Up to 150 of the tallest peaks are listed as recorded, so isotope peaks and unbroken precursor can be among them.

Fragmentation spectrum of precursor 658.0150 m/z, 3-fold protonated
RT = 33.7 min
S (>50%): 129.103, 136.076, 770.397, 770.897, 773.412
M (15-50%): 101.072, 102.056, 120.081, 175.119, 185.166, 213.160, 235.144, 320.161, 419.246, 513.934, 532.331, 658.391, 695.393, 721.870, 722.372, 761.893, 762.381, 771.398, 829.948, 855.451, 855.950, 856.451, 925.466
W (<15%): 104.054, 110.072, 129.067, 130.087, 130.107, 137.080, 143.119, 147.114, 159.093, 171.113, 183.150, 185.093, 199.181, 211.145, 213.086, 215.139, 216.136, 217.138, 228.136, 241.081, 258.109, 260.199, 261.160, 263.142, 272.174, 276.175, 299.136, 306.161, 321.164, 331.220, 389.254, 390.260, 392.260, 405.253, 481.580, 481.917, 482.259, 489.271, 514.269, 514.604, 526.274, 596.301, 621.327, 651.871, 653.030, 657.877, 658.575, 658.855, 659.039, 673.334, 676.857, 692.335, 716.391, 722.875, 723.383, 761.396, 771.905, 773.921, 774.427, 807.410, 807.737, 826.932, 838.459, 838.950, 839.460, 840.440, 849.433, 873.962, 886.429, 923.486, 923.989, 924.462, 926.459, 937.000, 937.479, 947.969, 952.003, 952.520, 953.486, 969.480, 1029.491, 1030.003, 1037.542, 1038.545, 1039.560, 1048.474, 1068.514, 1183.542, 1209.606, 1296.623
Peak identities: 770.397 = y13²⁺ | 770.897 = y13²⁺ M+1 | 136.076 = imm. Y | 771.398 = y13²⁺ M+2 | 320.161 = b3 | 855.950 = y15²⁺ M+1 | 855.451 = y15²⁺ | 721.870 = y12²⁺ | 235.144 = a2 | 175.119 = y1 | 856.451 = y15²⁺ M+2 | 722.372 = y12²⁺ M+1 | 263.142 = b2 | 331.220 = y2 | 771.905 = y13²⁺ M+3 | 761.396 = y13-H2O²⁺ | 137.080 = imm. Y M+1 | 722.875 = y12²⁺ M+2 | 826.932 = y14²⁺ | 723.383 = y12²⁺ M+3 | 321.164 = b3 M+1 | 110.072 = imm. H | 228.136 = int(GLG) | 159.093 = imm. W
Top hit: VYGLPPGLGSYVHWDRR
Confidence: 0.90
Not ruled out: none close
Modified residues: none; Elemental formula: C92H134N26O23; Monoisotopic mass: 1971.0115 Da; Error: +5.9 ppm; Share of listed intensity explained: 36%; Cleavages seen: 6 of 16; Source protein: Chorismate synthase (aroC, A0A1M6GF16); Neutral mass: 1971.023 Da; Order taken from the database: V1-Y2, P6-D15
Another precursor seems to contribute: VLFSKYAGNEVKIDDEEYLIMR (4+), giving 213.160 = b2 | 306.161 = y2 | 419.246 = y3 | 532.331 = y4 | 695.393 = y5 | 1296.623 = y10

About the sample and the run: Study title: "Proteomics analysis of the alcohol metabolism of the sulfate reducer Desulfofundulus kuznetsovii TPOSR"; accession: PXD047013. The sample analysed here came from Desulfofundulus sp. TPOSR. Experimental condition: strain: TPOSR (DSM 110707); genome: GCF_011393055.1; material: cells; treatment: lactate (20 mM) as electron donor; time: mid-exponential phase. The digesting enzyme was trypsin. The instrument in this experiment was Orbitrap Exploris 480; ions were fragmented by HCD.